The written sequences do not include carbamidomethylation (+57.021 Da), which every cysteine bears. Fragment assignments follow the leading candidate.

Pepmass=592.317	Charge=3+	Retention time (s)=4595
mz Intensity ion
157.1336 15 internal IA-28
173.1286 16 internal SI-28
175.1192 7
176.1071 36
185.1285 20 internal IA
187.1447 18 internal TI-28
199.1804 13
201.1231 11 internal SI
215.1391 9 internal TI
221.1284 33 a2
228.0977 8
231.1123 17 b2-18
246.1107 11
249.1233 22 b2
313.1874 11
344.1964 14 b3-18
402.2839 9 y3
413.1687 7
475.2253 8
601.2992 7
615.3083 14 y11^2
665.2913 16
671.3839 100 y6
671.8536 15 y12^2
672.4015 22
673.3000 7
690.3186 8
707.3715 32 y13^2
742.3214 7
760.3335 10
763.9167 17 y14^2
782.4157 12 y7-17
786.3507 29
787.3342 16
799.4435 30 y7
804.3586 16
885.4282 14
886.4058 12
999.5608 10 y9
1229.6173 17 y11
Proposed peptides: {"FTIALDDSIQPGDRVK": "high"}
Calculated mass: 1773.9261 Da
Explained intensity: 62%
From protein: Cytoplasmic aconitate hydratase (RvY_12172-1, A0A1D1VMU0)
Protein's organism: Ramazzottius varieornatus

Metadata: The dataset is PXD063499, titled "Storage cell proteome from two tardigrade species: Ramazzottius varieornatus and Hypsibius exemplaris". Organisms in this study: Ramazzottius varieornatus and Hypsibius exemplaris. Protease for the digest: trypsin. Instrument: Orbitrap Exploris 480, HCD.